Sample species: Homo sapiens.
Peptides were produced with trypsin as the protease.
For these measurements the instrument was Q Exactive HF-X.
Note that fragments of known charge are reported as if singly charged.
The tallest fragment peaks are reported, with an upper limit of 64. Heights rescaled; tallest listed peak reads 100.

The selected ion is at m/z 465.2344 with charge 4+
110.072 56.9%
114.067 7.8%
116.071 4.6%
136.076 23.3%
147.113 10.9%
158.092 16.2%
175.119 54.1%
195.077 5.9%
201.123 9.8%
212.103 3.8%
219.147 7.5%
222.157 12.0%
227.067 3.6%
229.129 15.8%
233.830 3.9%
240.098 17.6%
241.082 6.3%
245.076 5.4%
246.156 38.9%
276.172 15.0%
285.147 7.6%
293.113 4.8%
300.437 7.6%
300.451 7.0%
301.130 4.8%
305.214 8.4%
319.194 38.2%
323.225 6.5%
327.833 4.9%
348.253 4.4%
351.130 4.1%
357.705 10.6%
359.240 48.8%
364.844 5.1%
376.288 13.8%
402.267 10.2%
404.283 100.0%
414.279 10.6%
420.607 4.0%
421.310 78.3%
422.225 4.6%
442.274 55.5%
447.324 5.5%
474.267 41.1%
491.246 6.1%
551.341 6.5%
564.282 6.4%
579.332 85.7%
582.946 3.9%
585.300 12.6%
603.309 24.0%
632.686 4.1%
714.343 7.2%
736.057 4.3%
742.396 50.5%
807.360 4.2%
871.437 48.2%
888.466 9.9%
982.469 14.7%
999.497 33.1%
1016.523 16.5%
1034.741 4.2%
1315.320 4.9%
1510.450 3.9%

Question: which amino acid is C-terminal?
Arginine, symbol R.

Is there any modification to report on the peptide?
Yes, specifically a TMTpro tag on the N-terminus.

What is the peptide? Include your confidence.
[+304.2071]-HHYEQQQEDLAR 0.99

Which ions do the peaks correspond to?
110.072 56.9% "immonium H"
114.067 7.8% "?"
116.071 4.6% "?"
136.076 23.3% "immonium Y"
147.113 10.9% "?"
158.092 16.2% "y1-NH3"
175.119 54.1% "y1"
195.077 5.9% "?"
201.123 9.8% "?"
212.103 3.8% "?"
219.147 7.5% "?"
222.157 12.0% "?"
227.067 3.6% "ED-H2O internal"
229.129 15.8% "y2-NH3"
233.830 3.9% "?"
240.098 17.6% "?"
241.082 6.3% "?"
245.076 5.4% "ED internal"
246.156 38.9% "y2"
276.172 15.0% "?"
285.147 7.6% "?"
293.113 4.8% "YE internal"
300.437 7.6% "?"
300.451 7.0% "?"
301.130 4.8% "HY internal"
305.214 8.4% "intact tag"
319.194 38.2% "?"
323.225 6.5% "?"
327.833 4.9% "?"
348.253 4.4% "?"
351.130 4.1% "?"
357.705 10.6% "?"
359.240 48.8% "y3"
364.844 5.1% "?"
376.288 13.8% "?"
402.267 10.2% "?"
404.283 100.0% "?"
414.279 10.6% "a1"
420.607 4.0% "?"
421.310 78.3% "?"
422.225 4.6% "?"
442.274 55.5% "b1"
447.324 5.5% "?"
474.267 41.1% "y4"
491.246 6.1% "b5-H2O++"
551.341 6.5% "a2"
564.282 6.4% "b6++"
579.332 85.7% "b2"
582.946 3.9% "?"
585.300 12.6% "y5-H2O"
603.309 24.0% "y5"
632.686 4.1% "?"
714.343 7.2% "y6-NH3"
736.057 4.3% "?"
742.396 50.5% "b3"
807.360 4.2% "?"
871.437 48.2% "b4"
888.466 9.9% "?"
982.469 14.7% "b5-NH3"
999.497 33.1% "b5"
1016.523 16.5% "?"
1034.741 4.2% "?"
1315.320 4.9% "?"
1510.450 3.9% "?"

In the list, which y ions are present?
y1, y2, y3, y4 and y5.

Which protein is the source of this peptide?
Chromodomain-helicase-DNA-binding protein 5 (CHD5, Q8TDI0), residues 1326 to 1337 (other genes whose proteins hold it: 2).